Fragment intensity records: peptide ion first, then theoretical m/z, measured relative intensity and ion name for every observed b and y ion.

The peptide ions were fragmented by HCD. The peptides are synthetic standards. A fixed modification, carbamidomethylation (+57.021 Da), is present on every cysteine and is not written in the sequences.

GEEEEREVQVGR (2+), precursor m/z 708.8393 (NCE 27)
> 175.12 250 [y1]
> 187.07 120 [b2]
> 232.14 160 [y2]
> 331.21 70 [y3]
> 422.24 440 [y7^2]
> 445.16 50 [b4]
> 459.27 120 [y4]
> 486.76 599 [y8^2]
> 543.74 80 [b9^2]
> 551.29 400 [y9^2]
> 558.34 180 [y5]
> 615.81 999 [y10^2]
> 687.38 140 [y6]
> 859.34 130 [b7]
> 958.41 90 [b8]
> 1086.47 160 [b9]
> 1185.54 170 [b10]
> 1242.56 150 [b11]

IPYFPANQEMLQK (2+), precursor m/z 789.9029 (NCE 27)
> 147.11 120 [y1]
> 211.14 160 [b2]
> 275.17 40 [y2]
> 374.21 170 [b3]
> 388.26 40 [y3]
> 519.30 60 [y4]
> 521.28 240 [b4]
> 529.77 220 [y9^2]
> 603.30 190 [y10^2]
> 648.34 30 [y5]
> 684.83 40 [y11^2]
> 733.36 509 [y12^2]
> 776.40 50 [y6]
> 890.44 50 [y7]
> 961.48 40 [y8]
> 1058.53 999 [y9]
> 1060.51 40 [b9]
> 1191.55 50 [b10]
> 1205.60 200 [y10]
> 1368.66 210 [y11]

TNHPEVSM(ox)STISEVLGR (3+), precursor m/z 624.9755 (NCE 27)
> 175.12 31 [y1]
> 232.14 94 [y2]
> 330.69 21 [y6^2]
> 345.22 135 [y3]
> 353.16 31 [b3]
> 387.23 21 [y7^2]
> 444.29 146 [y4]
> 456.70 94 [b8^2]
> 550.74 62 [b10^2]
> 573.34 208 [y5]
> 579.25 21 [b5]
> 650.80 21 [b12^2]
> 660.37 999 [y6]
> 678.32 73 [b6]
> 715.32 21 [b13^2]
> 765.35 52 [b7]
> 773.45 375 [y7]
> 874.50 62 [y8]
> 912.39 94 [b8]
> 961.53 94 [y9]
> 999.42 31 [b9]
> 1100.47 114 [b10]

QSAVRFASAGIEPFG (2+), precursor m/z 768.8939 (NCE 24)
> 216.10 10 [b2]
> 223.11 120 [y2]
> 320.16 999 [y3]
> 449.20 110 [y4]
> 488.25 40 [b10^2]
> 542.30 10 [b5]
> 544.80 40 [b11^2]
> 609.32 80 [b12^2]
> 619.31 10 [y6]
> 657.84 70 [b13^2]
> 690.35 20 [y7]
> 731.38 30 [b14^2]
> 760.41 140 [b7]
> 777.38 10 [y8]
> 847.44 30 [b8]
> 918.48 60 [b9]
> 975.50 40 [b10]
> 1088.58 190 [b11]
> 1151.58 20 [y11]
> 1217.63 779 [b12]

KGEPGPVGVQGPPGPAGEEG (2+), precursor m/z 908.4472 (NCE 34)
> 186.12 90 [b2]
> 205.08 110 [y2]
> 315.17 619 [b3]
> 334.12 30 [y3]
> 391.15 50 [y4]
> 462.18 20 [y5]
> 469.24 170 [b5]
> 475.26 10 [b10^2]
> 503.77 160 [b11^2]
> 552.30 220 [b12^2]
> 559.24 639 [y6]
> 566.29 60 [b6]
> 600.82 70 [b13^2]
> 616.26 190 [y7]
> 629.33 190 [b14^2]
> 665.36 390 [b7]
> 677.86 70 [b15^2]
> 713.31 679 [y8]
> 722.38 150 [b8]
> 741.89 50 [b17^2]
> 806.41 50 [b18^2]
> 810.36 999 [y9]
> 821.45 420 [b9]
> 867.38 380 [y10]
> 949.51 430 [b10]
> 995.44 40 [y11]
> 1006.53 589 [b11]
> 1103.58 190 [b12]
> 1151.53 30 [y13]
> 1200.64 40 [b13]
> 1257.66 280 [b14]
> 1425.75 30 [b16]
> 1482.77 10 [b17]
> 1501.73 40 [y17]
> 1611.81 10 [b18]

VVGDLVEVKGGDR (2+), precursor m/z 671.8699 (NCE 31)
> 175.12 300 [y1]
> 199.14 430 [b2]
> 256.17 60 [b3]
> 347.17 50 [y3]
> 371.19 320 [b4]
> 380.70 30 [y7^2]
> 404.19 400 [y4]
> 430.24 100 [y8^2]
> 484.28 320 [b5]
> 486.78 300 [y9^2]
> 532.28 370 [y5]
> 544.29 130 [y10^2]
> 572.80 969 [y11^2]
> 583.34 90 [b6]
> 622.34 689 [y12^2]
> 631.35 410 [y6]
> 712.39 120 [b7]
> 760.39 889 [y7]
> 811.46 40 [b8]
> 859.46 659 [y8]
> 972.55 230 [y9]
> 1087.57 90 [y10]
> 1144.60 999 [y11]
> 1168.62 50 [b12]
> 1243.66 50 [y12]

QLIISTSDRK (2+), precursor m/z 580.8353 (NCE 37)
> 147.11 20 [y1]
> 242.15 440 [b2]
> 303.21 270 [y2]
> 303.66 10 [y5^2]
> 347.18 30 [y6^2]
> 355.23 240 [b3]
> 403.72 50 [y7^2]
> 418.24 20 [y3]
> 505.27 100 [y4]
> 507.78 90 [b9^2]
> 606.32 230 [y5]
> 693.35 999 [y6]
> 806.44 819 [y7]
> 919.52 629 [y8]
> 1032.60 50 [y9]

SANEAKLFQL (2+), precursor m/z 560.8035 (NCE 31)
> 132.10 519 [y1]
> 159.08 849 [b2]
> 260.16 430 [y2]
> 273.12 270 [b3]
> 402.16 260 [b4]
> 473.20 270 [b5]
> 648.41 380 [y5]
> 714.38 759 [b7]
> 719.45 999 [y6]
> 848.49 260 [y7]
> 861.45 769 [b8]
> 962.53 549 [y8]
> 989.51 180 [b9]

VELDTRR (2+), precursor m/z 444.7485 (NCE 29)
> 175.12 615 [y1]
> 229.12 653 [b2]
> 274.15 77 [y4^2]
> 330.69 999 [y5^2]
> 395.21 538 [y6^2]
> 432.27 230 [y3]
> 547.29 115 [y4]
> 660.38 307 [y5]
> 714.38 192 [b6]
> 789.42 77 [y6]

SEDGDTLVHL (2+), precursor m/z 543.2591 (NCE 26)
> 132.10 140 [y1]
> 217.08 599 [b2]
> 269.16 260 [y2]
> 332.11 130 [b3]
> 368.23 100 [y3]
> 389.13 30 [b4]
> 435.22 20 [y8^2]
> 481.31 70 [y4]
> 499.74 10 [y9^2]
> 504.16 30 [b5]
> 582.36 140 [y5]
> 697.39 80 [y6]
> 754.41 240 [y7]
> 869.44 999 [y8]
> 998.48 20 [y9]

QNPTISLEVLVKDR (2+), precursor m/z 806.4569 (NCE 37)
> 175.12 559 [y1]
> 243.11 210 [b2]
> 418.24 120 [y3]
> 441.21 80 [b4]
> 630.39 200 [y5]
> 729.46 220 [y6]
> 858.50 290 [y7]
> 971.59 210 [y8]
> 1058.62 999 [y9]
> 1171.70 210 [y10]
> 1272.75 160 [y11]
> 1369.80 430 [y12]

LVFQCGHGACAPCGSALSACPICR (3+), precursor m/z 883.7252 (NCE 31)
> 175.12 110 [y1]
> 213.16 180 [b2]
> 335.15 100 [y2]
> 353.16 30 [y5^2]
> 360.23 20 [b3]
> 448.23 20 [y3]
> 545.29 440 [y4]
> 565.75 40 [b10^2]
> 601.27 40 [b11^2]
> 705.32 370 [y5]
> 724.83 200 [y13^2]
> 729.81 30 [b13^2]
> 758.32 60 [b14^2]
> 776.35 410 [y6]
> 837.35 20 [b16^2]
> 842.40 60 [b7]
> 863.39 999 [y7]
> 899.42 60 [b8]
> 970.46 120 [b9]
> 976.47 509 [y8]
> 1047.51 220 [y9]
> 1081.44 30 [y20^2]
> 1130.49 180 [b10]
> 1134.54 120 [y10]
> 1191.56 260 [y11]
> 1201.52 500 [b11]
> 1219.01 50 [y22^2]
> 1351.59 120 [y12]
> 1448.64 220 [y13]
> 1519.68 30 [y14]
> 1807.77 20 [y17]

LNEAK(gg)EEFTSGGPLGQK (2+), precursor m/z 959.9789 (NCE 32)
> 147.11 180 [y1]
> 228.13 569 [b2]
> 275.17 120 [y2]
> 332.19 629 [y3]
> 357.18 480 [b3]
> 428.21 220 [b4]
> 445.28 40 [y4]
> 542.33 490 [y5]
> 599.35 380 [y6]
> 656.37 549 [y7]
> 670.35 190 [b5]
> 743.40 789 [y8]
> 746.38 90 [y13^2]
> 799.39 110 [b6]
> 844.45 779 [y9]
> 928.44 90 [b7]
> 991.52 779 [y10]
> 1120.56 669 [y11]
> 1249.61 999 [y12]
> 1491.74 260 [y13]
> 1562.78 90 [y14]

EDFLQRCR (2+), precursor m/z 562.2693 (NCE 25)
> 175.12 30 [y1]
> 245.08 20 [b2]
> 335.15 30 [y2]
> 392.15 30 [b3]
> 440.23 999 [y6^2]
> 497.75 140 [y7^2]
> 949.42 20 [b7]